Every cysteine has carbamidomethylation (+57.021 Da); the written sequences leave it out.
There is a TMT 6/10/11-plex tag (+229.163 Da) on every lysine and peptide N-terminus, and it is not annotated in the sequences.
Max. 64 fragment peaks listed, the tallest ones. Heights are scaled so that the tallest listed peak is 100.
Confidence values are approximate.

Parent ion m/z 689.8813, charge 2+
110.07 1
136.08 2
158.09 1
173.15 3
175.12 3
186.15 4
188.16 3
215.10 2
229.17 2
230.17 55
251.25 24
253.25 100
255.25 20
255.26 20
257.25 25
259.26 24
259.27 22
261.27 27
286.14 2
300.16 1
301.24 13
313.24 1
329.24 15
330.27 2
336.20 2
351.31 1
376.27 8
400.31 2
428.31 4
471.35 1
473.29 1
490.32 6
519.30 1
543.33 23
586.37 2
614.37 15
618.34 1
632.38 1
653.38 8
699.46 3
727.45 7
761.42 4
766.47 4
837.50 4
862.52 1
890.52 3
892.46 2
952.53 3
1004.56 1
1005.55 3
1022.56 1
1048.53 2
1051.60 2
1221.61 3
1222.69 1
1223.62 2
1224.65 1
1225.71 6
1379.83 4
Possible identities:
* TSTLEMIAGAR | 90%
Modified residues: only the fixed ones
Calculated monoisotopic mass: 1377.7489 Da
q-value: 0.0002
Precursor neutral mass: 1377.748 Da
Peak annotations:
- y1-NH3, 158.09
- y1, 175.12
- tag ion, 230.17
- b3, 519.30
- b4-H2O, 614.37
- y6, 618.34
- b4, 632.38
- b5, 761.42
- b6, 892.46
- b7, 1005.55
Another precursor seems to contribute: VVDALYNK (2+), giving y1 376.27, b2 428.31, y2 490.32, b3 543.33, y3 653.38, b5 727.45, y4 766.47, y5 837.50, b6 890.52, y6 952.53, b7 1004.56, y7 1051.60

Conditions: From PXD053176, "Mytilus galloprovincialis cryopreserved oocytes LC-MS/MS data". organism=Mytilus galloprovincialis. The sample: material: oocytes; multiplexed conditions: seawater control, DMSO 1.5 M, ethylene glycol 1.5 M, each cryoprotectant with flash freezing or monitored slow freezing; fraction: 5. Digestion of the proteins employed trypsin. Tandem mass spectra were obtained on LTQ Orbitrap Elite.